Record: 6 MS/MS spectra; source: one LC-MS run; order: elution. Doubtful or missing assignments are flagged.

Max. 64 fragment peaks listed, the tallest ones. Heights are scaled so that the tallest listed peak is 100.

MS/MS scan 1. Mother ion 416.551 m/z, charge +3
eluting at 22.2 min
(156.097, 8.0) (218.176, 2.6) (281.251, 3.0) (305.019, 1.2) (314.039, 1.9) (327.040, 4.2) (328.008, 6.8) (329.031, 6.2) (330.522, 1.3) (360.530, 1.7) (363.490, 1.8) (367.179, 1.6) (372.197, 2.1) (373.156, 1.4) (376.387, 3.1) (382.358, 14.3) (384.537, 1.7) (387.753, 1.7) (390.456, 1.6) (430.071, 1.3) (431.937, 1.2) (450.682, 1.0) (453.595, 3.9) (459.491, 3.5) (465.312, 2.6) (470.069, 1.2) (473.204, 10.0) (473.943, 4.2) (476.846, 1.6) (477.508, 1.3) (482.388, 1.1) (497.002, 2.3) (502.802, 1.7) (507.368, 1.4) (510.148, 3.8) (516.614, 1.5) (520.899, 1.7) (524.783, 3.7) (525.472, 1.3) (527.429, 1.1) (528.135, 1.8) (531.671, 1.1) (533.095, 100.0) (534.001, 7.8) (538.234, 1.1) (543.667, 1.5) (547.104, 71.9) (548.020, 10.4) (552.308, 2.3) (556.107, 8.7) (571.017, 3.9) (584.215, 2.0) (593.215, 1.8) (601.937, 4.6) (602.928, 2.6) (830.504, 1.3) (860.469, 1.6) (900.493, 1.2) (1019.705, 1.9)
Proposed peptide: no peptide assigned

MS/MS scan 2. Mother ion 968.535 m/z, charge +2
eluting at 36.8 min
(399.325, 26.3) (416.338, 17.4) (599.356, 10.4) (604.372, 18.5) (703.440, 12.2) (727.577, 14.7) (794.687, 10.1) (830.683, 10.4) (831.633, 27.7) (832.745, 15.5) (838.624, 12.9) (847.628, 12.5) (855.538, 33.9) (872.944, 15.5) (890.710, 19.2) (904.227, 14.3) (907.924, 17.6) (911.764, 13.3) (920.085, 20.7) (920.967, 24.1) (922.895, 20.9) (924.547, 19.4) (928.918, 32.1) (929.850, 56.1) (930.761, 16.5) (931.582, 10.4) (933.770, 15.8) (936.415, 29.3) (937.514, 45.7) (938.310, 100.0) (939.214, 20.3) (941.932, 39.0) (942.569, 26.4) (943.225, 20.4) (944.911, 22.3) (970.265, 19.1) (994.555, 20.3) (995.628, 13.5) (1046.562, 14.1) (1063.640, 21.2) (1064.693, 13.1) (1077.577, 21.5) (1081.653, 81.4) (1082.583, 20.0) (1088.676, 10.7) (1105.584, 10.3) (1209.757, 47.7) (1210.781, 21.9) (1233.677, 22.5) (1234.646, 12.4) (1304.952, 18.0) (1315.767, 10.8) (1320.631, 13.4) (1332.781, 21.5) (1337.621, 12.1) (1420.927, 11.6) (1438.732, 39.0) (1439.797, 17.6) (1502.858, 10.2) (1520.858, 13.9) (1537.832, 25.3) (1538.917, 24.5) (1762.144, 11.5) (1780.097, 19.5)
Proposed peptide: (ac)-SIRVTQKSYKVSTSGPR [confident, 99%]
Annotation: b5 = 599.356, b7 = 855.538, b16-17(2+) = 872.944, b8-18 = 924.547, b8 = 942.569, y9 = 994.555, b9 = 1105.584, b10 = 1233.677, b11-17 = 1315.767, b11 = 1332.781, y13 = 1438.732, b13-18 = 1502.858, b13 = 1520.858, y14 = 1537.832

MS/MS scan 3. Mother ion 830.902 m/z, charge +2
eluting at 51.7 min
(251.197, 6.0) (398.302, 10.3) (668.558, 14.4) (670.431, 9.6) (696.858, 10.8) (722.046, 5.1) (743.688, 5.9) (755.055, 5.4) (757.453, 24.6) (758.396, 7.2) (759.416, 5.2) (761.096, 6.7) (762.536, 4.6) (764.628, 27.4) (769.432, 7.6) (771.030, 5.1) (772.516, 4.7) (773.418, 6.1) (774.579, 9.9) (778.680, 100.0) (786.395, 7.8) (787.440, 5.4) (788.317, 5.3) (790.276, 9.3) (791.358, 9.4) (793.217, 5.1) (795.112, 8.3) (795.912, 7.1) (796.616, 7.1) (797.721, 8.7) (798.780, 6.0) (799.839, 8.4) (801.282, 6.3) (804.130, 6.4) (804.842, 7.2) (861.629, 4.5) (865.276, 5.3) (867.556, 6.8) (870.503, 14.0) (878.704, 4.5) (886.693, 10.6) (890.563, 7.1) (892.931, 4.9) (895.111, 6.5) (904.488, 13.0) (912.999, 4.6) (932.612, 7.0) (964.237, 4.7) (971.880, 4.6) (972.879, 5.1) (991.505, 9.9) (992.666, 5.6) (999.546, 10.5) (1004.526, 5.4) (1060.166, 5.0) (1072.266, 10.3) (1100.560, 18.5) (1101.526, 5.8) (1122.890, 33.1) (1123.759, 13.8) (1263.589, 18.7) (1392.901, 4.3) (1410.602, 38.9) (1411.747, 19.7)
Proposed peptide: LHFYTELSSTRGYS [fairly confident, 90%]
Annotation: b12(2+) = 696.858, b6 = 791.358, b7 = 904.488, b8 = 991.505, y10 = 1100.560, y11 = 1263.589, y12 = 1410.602

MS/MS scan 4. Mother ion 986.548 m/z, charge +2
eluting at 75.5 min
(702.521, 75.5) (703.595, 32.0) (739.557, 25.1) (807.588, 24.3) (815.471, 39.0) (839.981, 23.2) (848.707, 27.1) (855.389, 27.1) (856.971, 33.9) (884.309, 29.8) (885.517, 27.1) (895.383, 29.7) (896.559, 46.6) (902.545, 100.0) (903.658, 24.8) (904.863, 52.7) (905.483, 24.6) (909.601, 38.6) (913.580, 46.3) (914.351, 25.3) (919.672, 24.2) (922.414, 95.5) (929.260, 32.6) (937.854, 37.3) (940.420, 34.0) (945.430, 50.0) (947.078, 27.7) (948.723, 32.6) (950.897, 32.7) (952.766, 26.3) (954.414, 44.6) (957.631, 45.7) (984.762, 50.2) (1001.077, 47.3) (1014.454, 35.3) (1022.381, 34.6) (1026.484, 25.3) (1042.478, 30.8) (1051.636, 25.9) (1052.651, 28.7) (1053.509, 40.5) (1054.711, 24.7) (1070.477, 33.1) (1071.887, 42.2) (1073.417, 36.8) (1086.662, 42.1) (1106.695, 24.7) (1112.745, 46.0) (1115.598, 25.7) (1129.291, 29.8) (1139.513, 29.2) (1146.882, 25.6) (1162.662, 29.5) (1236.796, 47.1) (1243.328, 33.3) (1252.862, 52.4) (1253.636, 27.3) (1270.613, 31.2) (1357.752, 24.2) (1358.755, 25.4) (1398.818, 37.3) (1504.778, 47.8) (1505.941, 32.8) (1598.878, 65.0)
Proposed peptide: LPASVFNNQVSLKSLNLQ [leaning, 75%]; or none of these [doubtful, 25%]
Annotation: y7 = 815.471, b16(2+) = 856.971, y8-17 = 885.517, y8 = 902.545, b10-17 = 1053.509, b12-17 = 1253.636, y12 = 1357.752, y12 13C = 1358.755, b13 = 1398.818, y13 = 1504.778, b15 = 1598.878

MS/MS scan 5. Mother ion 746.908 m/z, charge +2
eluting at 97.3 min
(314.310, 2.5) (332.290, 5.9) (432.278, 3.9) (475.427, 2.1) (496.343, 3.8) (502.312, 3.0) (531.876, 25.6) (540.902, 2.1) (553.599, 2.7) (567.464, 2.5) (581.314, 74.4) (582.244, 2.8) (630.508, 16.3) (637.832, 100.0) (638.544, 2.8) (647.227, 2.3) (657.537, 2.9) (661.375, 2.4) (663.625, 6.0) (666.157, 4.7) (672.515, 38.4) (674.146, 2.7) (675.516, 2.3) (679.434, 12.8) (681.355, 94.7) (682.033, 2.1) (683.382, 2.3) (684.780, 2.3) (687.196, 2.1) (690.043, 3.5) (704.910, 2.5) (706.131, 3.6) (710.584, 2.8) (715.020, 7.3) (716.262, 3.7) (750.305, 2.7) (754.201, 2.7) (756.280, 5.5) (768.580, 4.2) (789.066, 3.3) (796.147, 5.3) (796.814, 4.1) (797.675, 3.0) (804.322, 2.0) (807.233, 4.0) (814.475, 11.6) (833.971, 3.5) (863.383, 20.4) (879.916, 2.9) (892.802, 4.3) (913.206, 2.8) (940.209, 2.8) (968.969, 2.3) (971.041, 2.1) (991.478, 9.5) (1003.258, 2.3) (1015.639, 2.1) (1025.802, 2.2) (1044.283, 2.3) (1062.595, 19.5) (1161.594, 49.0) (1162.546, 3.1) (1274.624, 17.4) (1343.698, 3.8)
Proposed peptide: TPAM(ox)YVAIQAVLSL [tentative, 60%]; or none of these [tentative, 40%]
Annotation: y5 = 502.312, y8 = 814.475, b9 = 991.478, b11 = 1161.594, b13-18 = 1343.698

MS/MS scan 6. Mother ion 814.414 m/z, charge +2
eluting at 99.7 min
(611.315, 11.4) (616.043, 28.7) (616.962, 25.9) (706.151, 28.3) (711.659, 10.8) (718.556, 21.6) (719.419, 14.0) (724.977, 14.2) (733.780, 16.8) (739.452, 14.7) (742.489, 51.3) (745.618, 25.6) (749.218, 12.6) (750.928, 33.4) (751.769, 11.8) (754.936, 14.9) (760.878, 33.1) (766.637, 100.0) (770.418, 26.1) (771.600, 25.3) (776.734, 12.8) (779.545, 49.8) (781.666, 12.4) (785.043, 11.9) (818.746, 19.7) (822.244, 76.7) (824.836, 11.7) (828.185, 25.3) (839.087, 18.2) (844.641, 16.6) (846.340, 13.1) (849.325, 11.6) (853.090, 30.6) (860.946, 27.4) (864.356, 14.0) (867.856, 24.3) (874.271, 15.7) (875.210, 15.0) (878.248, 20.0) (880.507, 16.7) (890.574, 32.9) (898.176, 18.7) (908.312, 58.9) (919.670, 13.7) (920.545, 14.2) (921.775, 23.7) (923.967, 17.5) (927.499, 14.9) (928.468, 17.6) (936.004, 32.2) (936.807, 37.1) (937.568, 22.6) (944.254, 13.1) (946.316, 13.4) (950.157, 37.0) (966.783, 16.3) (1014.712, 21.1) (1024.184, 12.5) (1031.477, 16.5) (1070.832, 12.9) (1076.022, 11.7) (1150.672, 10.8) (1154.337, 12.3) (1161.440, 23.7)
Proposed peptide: none found

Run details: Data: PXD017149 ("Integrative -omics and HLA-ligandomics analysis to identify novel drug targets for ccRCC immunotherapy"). Species: Homo sapiens. Conditions of this sample: material: tumor tissue; clinical group: clear cell renal cell carcinoma; extract: HLA class II peptides (Tü39 and L243 immunoprecipitation). The peptides went into the measurement without being digested by a protease. Precursors were fragmented using CID; instrument: LTQ Orbitrap.